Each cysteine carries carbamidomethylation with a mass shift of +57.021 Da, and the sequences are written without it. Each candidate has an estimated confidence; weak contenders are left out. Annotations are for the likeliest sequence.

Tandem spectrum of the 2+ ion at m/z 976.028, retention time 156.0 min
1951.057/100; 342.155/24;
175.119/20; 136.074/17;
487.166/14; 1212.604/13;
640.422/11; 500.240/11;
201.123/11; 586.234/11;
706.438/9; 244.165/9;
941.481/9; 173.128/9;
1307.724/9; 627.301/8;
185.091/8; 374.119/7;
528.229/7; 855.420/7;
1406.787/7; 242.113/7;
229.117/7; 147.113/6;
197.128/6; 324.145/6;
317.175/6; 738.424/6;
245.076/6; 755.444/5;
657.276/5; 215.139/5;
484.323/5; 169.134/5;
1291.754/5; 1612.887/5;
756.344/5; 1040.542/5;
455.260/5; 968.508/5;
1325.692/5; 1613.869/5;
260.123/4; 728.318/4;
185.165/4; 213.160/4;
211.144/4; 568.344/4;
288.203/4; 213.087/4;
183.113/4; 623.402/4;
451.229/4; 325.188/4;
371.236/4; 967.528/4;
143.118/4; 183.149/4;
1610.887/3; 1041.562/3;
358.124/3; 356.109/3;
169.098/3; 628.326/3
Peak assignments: {"175.119": "y1", "324.145": "b3-H2O", "342.155": "b3", "371.236": "y3", "484.323": "y4", "500.240": "a4", "528.229": "b4", "623.402": "y5-NH3", "627.301": "b5", "640.422": "y5", "738.424": "y6-NH3", "755.444": "y6", "756.344": "b6", "855.420": "b7", "967.528": "p-NH3++", "968.508": "b8", "1307.724": "y11-NH3", "1406.787": "y12-NH3", "1951.057": "p"}
Suggested sequence: FGHWVEVLIDDRLPVR - 0.99
PTMs: none; Molecular formula: C91H139N25O23; Share of listed intensity explained: 48%; Precursor neutral mass: 1950.041 Da

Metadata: The sample was sourced from Schistosoma mansoni. Conditions of this sample: material: male head; time: adult, 45 days after mouse infection; sex: male. enzyme=trypsin.